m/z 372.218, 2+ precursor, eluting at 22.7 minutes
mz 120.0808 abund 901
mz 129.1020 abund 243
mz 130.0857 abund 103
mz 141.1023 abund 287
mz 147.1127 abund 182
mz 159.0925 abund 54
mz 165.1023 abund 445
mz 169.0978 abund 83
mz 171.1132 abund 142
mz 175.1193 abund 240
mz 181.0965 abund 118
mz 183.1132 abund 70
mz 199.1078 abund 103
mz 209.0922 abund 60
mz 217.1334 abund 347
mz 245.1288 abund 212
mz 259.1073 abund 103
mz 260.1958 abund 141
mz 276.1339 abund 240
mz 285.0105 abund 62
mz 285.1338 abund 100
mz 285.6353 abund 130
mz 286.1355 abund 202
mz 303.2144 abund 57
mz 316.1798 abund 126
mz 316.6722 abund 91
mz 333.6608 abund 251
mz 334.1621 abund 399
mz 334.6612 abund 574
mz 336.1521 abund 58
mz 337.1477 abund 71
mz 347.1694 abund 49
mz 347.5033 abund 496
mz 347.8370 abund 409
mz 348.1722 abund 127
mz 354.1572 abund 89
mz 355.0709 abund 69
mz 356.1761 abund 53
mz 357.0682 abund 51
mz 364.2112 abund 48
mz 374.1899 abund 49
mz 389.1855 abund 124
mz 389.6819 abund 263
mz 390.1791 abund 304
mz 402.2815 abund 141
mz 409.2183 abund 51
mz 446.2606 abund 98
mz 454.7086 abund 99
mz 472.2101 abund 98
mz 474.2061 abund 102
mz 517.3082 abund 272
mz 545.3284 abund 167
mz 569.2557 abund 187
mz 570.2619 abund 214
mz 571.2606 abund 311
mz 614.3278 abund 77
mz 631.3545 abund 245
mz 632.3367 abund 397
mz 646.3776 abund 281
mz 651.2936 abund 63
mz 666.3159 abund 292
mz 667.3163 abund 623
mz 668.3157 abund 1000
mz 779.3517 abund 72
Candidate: PTVGEIK
ID confidence: likely
Peak annotations:
646.3776 y6
129.1020 y1-H2O
147.1127 y1
545.3284 y5
171.1132 a2
260.1958 y2
181.0965 b2-H2O
199.1078 b2
130.0857 y1-NH3
446.2606 y4

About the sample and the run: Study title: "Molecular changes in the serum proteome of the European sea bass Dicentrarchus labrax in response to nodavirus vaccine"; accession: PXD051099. The sample comes from Dicentrarchus labrax. Sample details: material: blood serum. Digestion was done with trypsin. What were the spectra measured on? Orbitrap Exploris 480.